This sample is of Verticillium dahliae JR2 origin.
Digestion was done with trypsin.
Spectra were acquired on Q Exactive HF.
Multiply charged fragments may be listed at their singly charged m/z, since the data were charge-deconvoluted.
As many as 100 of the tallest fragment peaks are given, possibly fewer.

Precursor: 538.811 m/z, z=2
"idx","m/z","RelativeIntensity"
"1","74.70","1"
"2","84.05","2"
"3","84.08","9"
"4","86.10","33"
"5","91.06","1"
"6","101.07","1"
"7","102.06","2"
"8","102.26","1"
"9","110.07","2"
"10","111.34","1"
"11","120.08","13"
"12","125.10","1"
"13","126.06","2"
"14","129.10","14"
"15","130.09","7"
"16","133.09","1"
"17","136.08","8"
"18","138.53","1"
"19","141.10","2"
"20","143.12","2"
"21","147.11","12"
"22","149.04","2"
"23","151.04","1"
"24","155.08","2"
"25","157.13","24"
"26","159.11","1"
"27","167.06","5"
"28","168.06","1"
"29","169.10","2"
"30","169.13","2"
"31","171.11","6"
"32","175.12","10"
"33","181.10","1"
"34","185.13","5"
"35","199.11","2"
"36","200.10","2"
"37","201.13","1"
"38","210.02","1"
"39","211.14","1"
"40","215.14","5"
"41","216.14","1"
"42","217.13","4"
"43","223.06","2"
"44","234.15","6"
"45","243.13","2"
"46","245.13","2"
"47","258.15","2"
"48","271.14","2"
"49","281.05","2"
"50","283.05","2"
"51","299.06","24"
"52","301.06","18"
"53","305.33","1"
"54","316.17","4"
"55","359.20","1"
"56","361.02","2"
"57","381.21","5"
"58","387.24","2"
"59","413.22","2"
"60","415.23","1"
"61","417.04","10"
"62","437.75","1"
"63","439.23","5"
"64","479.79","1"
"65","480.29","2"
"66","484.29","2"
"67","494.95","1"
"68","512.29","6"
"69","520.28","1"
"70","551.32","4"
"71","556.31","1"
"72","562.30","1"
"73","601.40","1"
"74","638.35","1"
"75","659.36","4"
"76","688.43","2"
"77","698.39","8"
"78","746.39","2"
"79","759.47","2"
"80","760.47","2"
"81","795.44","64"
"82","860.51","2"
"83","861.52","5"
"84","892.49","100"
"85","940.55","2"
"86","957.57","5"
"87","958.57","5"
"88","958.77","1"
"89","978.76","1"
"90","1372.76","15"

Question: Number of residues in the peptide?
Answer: 10 residues in total.

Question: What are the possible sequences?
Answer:
1. ALPPFAVFSK	0.99

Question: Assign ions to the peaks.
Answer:
892.49	y8
795.44	y7
86.10	imm L/I
157.13	a2
129.10	y1-H2O
120.08	imm F
147.11	y1
84.08	imm K-NH3
698.39	y6
130.09	y1-NH3
512.29	internal PPFAV
234.15	y2
171.11	internal AV
185.13	b2
381.21	y3
316.17	internal PFA
659.36	internal PPFAVF
551.32	y5
217.13	internal PF-CO
245.13	internal PF
413.22	internal PPFA
143.12	internal AV-CO
480.29	y4
415.23	internal PFAV
211.14	internal LP
437.75	y8-H2O^2
216.14	y2-H2O